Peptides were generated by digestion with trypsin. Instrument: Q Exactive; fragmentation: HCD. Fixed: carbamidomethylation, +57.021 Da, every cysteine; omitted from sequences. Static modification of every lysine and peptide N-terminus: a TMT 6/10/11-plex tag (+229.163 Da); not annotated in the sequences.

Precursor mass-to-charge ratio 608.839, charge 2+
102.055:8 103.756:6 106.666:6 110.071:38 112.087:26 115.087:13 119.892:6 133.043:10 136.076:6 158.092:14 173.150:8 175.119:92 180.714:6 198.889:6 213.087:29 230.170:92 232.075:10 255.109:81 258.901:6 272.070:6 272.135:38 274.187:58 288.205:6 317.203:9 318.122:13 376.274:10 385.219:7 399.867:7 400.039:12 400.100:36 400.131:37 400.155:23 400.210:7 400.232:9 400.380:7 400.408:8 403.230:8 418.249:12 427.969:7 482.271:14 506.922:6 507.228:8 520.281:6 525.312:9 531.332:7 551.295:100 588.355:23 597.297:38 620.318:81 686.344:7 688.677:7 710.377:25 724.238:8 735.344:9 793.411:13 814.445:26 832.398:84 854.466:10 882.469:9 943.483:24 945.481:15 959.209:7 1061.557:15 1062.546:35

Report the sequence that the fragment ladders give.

With a charge of 2+, the precursor at m/z 608.839 amounts to 1215.663 Da as a neutral molecule.

y series, read from the C-terminus, starting from water plus a proton (19.018):
y1 175.119: +156.101 = R
y2 274.187: +99.068 = V
y3 403.230: +129.043 = E
y? 686.344: +283.114 = a gap that could be P + W
Beyond the last y ion, up to the whole peptide (MH+): 530.33 = an unread stretch

b ladder, starting at 1.007 for a proton, read from the N-terminus:
b1 317.203: +316.196 = S with the terminal +229.16
b2 418.249: +101.046 = T
b3 531.332: +113.083 = L/I
b4 588.355: +57.023 = G
b6 814.445: +226.090 = a gap that could be E + P
b7 943.483: +129.038 = E
Subtracting water and the last b ion from MH+: 255.18 = a gap that could be R + V

Putting the steps together: STLG[gap 226.090]EVR. This is not a full sequence. L stands for leucine or isoleucine, which have the same mass.

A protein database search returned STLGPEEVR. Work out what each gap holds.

- PE: calculated 226.095, observed 226.090
Its calculated mass is 1215.666 Da, and the precursor gives 1215.663.

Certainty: 0.99
Labelled peaks: {"175.119": "y1", "230.170": "intact tag", "274.187": "y2", "814.445": "b6", "112.087": "immonium R-NH3", "943.483": "b7", "588.355": "b4", "158.092": "y1-NH3", "418.249": "b2", "882.469": "y8-H2O", "317.203": "b1", "403.230": "y3", "102.055": "immonium E", "385.219": "y3-H2O", "531.332": "b3", "686.344": "y6"}